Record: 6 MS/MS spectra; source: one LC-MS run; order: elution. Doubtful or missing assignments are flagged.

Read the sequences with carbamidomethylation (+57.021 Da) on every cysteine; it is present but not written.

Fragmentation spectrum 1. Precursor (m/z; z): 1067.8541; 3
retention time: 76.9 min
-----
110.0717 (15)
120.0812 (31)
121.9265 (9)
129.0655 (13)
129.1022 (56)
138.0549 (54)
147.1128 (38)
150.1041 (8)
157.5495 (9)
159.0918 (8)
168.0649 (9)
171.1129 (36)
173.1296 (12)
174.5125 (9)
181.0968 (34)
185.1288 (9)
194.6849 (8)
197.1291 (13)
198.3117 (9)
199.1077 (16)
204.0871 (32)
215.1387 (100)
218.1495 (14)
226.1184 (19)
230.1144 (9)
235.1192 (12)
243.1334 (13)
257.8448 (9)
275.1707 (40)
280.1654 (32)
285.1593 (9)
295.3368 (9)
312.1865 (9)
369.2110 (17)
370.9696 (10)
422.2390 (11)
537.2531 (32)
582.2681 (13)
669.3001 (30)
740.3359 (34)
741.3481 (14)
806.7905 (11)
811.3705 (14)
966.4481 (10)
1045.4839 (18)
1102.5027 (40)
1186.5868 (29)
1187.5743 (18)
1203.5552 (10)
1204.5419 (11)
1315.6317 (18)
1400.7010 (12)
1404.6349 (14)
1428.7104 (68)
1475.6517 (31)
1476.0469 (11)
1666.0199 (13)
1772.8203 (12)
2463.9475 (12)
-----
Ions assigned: 215.14 (a2), 1428.71 (b12), 129.10 (y1-H2O), 1102.50 (y11), 275.17 (y3), 147.11 (y1), 171.11 (int(VA)), 181.10 (int(PT-H2O)), 740.34 (y7), 1475.65 (y15), 120.08 (immonium F), 669.30 (y6), 1186.59 (b22-H2O^2+), 226.12 (int(PQ)), 1315.63 (b11), 1045.48 (y10), 369.21 (int(PTVA)), 199.11 (int(PT)), 110.07 (immonium H), 811.37 (y8), 218.15 (y2), 1404.63 (y14), 582.27 (y5), 129.07 (int(GA)), 243.13 (b2), 235.12 (int(PH)), 1772.82 (y18), 422.24 (y4), 1203.56 (y12), 230.11 (int(AAS)), 185.13 (int(AL)), 312.19 (a3)
What it could be:
  EIPQAERYQEALPTVANSTGPHAASCFGAK at M+1 (secure, 98%)
Elemental formula: C138H214N40O46S

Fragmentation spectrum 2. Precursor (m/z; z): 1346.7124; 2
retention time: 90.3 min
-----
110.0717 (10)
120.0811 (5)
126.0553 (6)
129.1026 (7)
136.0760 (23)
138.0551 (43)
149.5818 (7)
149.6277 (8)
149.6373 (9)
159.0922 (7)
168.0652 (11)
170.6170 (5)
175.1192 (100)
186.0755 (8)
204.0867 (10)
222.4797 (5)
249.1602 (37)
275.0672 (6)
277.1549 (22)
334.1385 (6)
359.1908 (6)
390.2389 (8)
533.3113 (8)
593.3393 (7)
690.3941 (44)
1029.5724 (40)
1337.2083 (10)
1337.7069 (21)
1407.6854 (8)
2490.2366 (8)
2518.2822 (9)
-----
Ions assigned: 175.12 (y1), 690.39 (y6), 249.16 (a2), 136.08 (immonium Y), 277.15 (b2), 1337.71 (precursor-NH3^2+), 1337.21 (precursor-H2O^2+), 390.24 (b3), 593.34 (y5), 159.09 (immonium W)
What it could be:
  YILQGVTSWGLGCARPNKPGVYVR at M+1 (probable, 90%)
Elemental formula: C122H191N35O32S

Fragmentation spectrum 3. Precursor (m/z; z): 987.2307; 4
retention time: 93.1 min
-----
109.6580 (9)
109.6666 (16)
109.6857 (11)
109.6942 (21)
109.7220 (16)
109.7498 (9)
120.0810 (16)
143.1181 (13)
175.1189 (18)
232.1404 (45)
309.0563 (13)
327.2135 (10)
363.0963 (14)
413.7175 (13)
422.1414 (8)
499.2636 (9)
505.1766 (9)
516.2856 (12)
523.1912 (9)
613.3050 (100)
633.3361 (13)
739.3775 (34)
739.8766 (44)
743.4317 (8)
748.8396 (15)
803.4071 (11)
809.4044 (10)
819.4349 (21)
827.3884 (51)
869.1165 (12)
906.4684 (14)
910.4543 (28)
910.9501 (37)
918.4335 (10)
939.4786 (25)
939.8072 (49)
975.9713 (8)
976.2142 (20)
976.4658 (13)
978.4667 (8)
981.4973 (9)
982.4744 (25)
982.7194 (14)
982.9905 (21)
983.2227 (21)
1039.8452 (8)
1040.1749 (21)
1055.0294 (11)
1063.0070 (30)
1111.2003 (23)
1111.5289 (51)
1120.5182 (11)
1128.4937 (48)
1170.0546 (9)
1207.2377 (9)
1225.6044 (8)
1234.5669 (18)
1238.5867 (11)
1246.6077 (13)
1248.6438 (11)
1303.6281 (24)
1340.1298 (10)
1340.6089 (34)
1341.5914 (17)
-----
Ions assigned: 613.31 (b6), 827.39 (y7), 1111.53 (y29^3+ 13C), 939.81 (b26^3+ 13C), 1128.49 (y9), 232.14 (y2), 910.95 (b17^2+ 13C), 1063.01 (y18^2+), 910.45 (b17^2+), 939.48 (b26^3+), 982.47 (precursor-NH3^4+), 1111.20 (y29^3+), 1040.17 (y27^3+), 175.12 (y1), 1234.57 (y21^2+), 120.08 (immonium F), 748.84 (y12^2+), 982.72 (precursor-NH3^4+ 13C), 413.72 (b8^2+), 633.34 (b12^2+), 143.12 (a2), 1055.03 (b20^2+), 1248.64 (b12-NH3), 803.41 (b15^2+), 1120.52 (y19^2+), 809.40 (b8-NH3), 1340.13 (y23^2+), 918.43 (y15^2+), 327.21 (b3), 981.50 (b19^2+), 1170.05 (y20^2+), 1039.85 (b28^3+)
What it could be:
  AVRGNDGRPTQLPNEVN[Deamidated]AAFPLERPDWDYTTTEGR at M+2 (probable, 90%)
Elemental formula: C170H259N51O58

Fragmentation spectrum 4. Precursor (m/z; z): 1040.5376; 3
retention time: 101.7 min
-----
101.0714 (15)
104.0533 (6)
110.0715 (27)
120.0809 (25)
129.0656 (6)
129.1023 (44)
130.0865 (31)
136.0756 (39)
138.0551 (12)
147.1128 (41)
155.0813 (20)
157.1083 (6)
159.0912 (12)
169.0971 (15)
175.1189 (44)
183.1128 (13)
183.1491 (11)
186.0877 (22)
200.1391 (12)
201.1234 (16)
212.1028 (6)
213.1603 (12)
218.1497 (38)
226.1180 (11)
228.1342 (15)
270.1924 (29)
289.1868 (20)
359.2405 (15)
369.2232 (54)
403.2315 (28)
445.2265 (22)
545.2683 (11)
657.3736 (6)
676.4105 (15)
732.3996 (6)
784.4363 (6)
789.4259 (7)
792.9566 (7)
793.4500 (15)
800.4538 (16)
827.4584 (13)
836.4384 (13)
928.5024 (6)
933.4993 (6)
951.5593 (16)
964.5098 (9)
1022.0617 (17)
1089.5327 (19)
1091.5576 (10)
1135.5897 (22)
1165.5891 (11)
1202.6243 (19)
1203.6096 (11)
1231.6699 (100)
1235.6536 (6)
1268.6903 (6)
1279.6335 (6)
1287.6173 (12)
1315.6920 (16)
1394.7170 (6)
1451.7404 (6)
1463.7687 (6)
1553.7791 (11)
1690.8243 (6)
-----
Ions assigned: 129.10 (y1-H2O), 147.11 (y1), 136.08 (immonium Y), 218.15 (y2), 130.09 (y1-NH3), 403.23 (y4), 289.19 (y3), 1202.62 (b10), 1089.53 (b9), 1315.69 (b11), 201.12 (y2-NH3), 200.14 (y2-H2O), 545.27 (b9^2+), 789.43 (y7), 732.40 (b6)
What it could be:
  EAVRYINENLIINTDELGRDCLINAAK at M+2 (uncertain, 50%)
  EAVRYINENLIIN[Deamidated]TDELGRDCLINAAK at M+1 (outside chance, 35%)
Source protein: T-complex protein 1 subunit alpha (Tcp1, P11983)
Species: Mus musculus

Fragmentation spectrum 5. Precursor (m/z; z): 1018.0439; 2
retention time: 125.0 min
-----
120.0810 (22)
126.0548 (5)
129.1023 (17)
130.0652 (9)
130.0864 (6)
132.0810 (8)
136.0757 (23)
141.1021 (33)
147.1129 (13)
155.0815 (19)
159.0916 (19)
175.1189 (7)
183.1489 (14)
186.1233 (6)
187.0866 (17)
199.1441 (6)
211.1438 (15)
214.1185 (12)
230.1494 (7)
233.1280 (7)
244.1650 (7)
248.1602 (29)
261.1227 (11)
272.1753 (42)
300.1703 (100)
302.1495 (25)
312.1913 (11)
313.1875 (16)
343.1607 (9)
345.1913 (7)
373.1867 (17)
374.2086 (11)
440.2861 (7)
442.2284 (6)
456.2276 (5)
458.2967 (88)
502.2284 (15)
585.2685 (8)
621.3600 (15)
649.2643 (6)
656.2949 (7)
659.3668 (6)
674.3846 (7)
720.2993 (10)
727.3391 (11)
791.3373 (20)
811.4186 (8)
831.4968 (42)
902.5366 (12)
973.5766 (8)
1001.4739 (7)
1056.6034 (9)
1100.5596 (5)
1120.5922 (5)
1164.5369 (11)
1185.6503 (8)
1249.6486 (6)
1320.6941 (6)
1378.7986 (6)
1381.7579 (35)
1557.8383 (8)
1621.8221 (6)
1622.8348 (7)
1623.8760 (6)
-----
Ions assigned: 300.17 (b2), 458.30 (y4), 831.50 (y7), 272.18 (a2), 248.16 (y2), 302.15 (int(PGF)), 136.08 (immonium Y), 120.08 (immonium F), 155.08 (int(PG)), 159.09 (immonium W), 373.19 (int(PGFA)), 129.10 (y1-H2O), 502.23 (int(PGFAE)), 621.36 (y5), 211.14 (int(IP)), 183.15 (int(IP-CO)), 147.11 (y1), 902.54 (y8), 374.21 (int(PLY)), 312.19 (int(PLT)), 261.12 (int(YP)), 1056.60 (y10-CH4SO), 811.42 (y15^2+), 973.58 (y9), 1185.65 (y11-CH4SO), 1557.84 (y15-CH4SO), 233.13 (int(YP-CO)), 440.29 (y4-H2O), 230.15 (y2-H2O), 1622.83 (y15 13C), 649.26 (int(PGFAEM[Oxidation])), 130.09 (y1-NH3), 1249.65 (y11), 1320.69 (y12), 1621.82 (y15)
What it could be:
  LWIPGFAEM[Oxidation]AAPLYPLTK at M+1 (secure, 99%)
Elemental formula: C99H148N20O24S

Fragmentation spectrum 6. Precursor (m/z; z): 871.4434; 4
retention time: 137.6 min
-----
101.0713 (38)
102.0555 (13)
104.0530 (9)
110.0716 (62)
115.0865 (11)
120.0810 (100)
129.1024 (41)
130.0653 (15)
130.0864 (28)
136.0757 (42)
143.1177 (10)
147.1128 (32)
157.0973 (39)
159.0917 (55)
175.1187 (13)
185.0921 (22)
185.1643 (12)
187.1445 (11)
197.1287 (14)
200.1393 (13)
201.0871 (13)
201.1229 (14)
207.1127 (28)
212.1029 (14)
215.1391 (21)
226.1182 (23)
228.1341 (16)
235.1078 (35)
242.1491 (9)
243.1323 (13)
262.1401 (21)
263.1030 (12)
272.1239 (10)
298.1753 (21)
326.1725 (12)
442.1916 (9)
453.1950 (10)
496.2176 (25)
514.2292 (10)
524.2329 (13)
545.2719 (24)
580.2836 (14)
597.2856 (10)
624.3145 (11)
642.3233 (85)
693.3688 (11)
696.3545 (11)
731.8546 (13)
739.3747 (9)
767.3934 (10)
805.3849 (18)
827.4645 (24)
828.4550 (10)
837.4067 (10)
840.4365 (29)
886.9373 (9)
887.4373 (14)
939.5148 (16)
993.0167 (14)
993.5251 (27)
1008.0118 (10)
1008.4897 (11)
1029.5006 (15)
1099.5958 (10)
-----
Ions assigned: 120.08 (immonium F), 110.07 (immonium H), 159.09 (immonium W), 136.08 (immonium Y), 101.07 (immonium Q), 840.44 (y6), 228.13 (b3), 887.44 (b17^2+ 13C), 580.28 (y4), 175.12 (y1), 731.85 (b14^2+), 102.06 (immonium E), 200.14 (a3), 624.31 (b7-NH3), 693.37 (y5), 143.12 (a2), 837.41 (b16^2+), 886.94 (b17^2+)
What it could be:
  IGGRDAAHLVNQDDPNVLEIWN[Deamidated]LVFIQYNR at M+2 (uncertain, 60%)
  IGGRDAAHLVNQDDPNVLEIWNLVFIQYNR at M+3 (outside chance, 20%)
  IGGRDAAHLVNQDDPN[Deamidated]VLEIWNLVFIQYNR at M+2 (outside chance, 10%)

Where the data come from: Organisms in this study: Homo sapiens and Mus musculus. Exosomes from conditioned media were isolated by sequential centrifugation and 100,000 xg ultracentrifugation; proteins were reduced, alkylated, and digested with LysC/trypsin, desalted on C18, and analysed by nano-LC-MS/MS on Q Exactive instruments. Sample conditions: strain: Pan02 (pancreatic cancer cell line); material: exosomes from cell culture supernatant; extract: sequential ultracentrifugation, tryptic digest. Enzyme used for proteolysis: trypsin. Method used for fragmentation: HCD.